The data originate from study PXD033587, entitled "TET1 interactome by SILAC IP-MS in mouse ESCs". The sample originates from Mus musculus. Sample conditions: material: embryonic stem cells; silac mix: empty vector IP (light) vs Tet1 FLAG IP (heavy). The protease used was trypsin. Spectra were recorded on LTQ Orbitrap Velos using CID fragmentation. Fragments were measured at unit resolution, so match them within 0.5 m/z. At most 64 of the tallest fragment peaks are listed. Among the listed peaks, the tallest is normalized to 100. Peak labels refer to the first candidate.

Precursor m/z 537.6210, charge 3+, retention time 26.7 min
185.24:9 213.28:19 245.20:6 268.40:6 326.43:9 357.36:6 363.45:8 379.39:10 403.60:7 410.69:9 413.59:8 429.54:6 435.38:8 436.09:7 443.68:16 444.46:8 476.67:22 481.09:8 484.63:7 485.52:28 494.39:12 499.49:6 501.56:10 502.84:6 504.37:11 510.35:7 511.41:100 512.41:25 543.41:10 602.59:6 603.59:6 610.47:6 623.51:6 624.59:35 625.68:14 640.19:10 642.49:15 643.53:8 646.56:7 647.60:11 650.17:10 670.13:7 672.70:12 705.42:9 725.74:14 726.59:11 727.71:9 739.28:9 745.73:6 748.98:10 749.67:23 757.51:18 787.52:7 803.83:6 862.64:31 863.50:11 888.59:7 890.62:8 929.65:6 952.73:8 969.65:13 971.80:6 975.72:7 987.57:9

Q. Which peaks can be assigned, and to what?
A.
268.40  y_2 +IK[+8.0142]
511.41  y_4 +GW
624.59  y_5 +I
363.45  y_6^2 +T
969.65  y_8 +DE
543.41  b_4
642.49  b_5 +V
757.51  b_6 +D
379.39  b_6^2
987.57  b_8 +ET
672.70  b_11^2 +IGW
245.20  b_2-NH3
485.52  y_8^2 or b_8-H2O^2
494.39  b_8^2 or y_4-NH3
512.41  y_4 isotope
625.68  y_5 isotope
643.53  b_5 isotope

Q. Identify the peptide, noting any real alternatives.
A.
* FNR[+10.0083]DVDETIGWIK[+8.0142] (near certain)

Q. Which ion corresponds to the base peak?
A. Ion: y_4. m/z: 511.41. Corresponds to the last 4 residues (GWIK), charge 1+.

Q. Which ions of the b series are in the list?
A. b4, b5, b6, b8 and b11.

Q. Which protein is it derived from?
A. Spectrin alpha chain, non-erythrocytic 1 (Sptan1, P16546), residues 260 to 272.